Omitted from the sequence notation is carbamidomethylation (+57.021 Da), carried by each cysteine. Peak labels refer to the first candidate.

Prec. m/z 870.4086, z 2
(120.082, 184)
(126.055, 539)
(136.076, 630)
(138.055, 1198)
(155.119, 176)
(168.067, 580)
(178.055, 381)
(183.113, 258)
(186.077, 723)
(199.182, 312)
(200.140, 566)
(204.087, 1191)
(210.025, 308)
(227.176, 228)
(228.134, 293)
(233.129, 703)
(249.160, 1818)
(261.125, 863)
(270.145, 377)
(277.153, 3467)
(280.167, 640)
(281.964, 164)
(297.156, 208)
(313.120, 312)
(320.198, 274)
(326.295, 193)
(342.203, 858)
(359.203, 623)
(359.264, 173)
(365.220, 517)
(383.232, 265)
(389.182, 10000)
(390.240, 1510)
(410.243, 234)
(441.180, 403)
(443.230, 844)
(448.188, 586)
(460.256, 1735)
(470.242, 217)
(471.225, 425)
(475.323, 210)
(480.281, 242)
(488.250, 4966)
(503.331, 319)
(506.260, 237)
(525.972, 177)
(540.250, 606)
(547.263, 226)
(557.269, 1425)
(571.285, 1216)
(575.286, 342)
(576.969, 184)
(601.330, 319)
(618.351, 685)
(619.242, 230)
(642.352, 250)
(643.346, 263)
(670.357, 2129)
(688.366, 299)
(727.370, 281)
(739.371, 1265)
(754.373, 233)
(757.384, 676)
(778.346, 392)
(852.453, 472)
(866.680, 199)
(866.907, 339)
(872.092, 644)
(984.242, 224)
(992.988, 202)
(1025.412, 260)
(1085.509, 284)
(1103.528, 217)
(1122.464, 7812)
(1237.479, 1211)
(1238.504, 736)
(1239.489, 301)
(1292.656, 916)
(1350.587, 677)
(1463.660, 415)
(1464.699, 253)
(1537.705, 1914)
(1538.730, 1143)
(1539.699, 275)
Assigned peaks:
* 359.203 = y3
* 547.263 = y5
* 778.346 = y8
* 1025.412 = y10
* 1122.464 = y11
* 1237.479 = y12
* 619.242 = y12^2
* 1350.587 = y13
* 1463.660 = y14
* 277.153 = b2
* 390.240 = b3
* 503.331 = b4
* 618.351 = b5
* 249.160 = a2
* 475.323 = a4
* 342.203 = LLD internal
* 136.076 = imm. Y
Leading candidate: YILLDPSCSGSGMPSR, 0.99
Modified residues: only the fixed ones | Chemical formula: C73H118N20O25S2 | Theoretical neutral mass: 1738.8018 Da | Precursor error: +0.5 ppm | Intensity explained: 30% | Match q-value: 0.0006 | From protein: 28S rRNA (cytosine-C(5))-methyltransferase (NSUN5, Q96P11) | Precursor neutral mass: 1738.803 Da | Peptide ends: one end was not made by the enzyme

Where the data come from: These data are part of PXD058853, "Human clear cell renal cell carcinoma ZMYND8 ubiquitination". The sample originates from Homo sapiens. Experimental condition: strain: HEK293T; material: cell lysate immunoprecipitate; genotype: overexpression of tagged ZMYND8, ubiquitin and SPOP. Digestion: trypsin. Analysis was carried out on LTQ Orbitrap Elite. Fragment peaks have been charge-reduced to 1+ wherever their charge could be determined.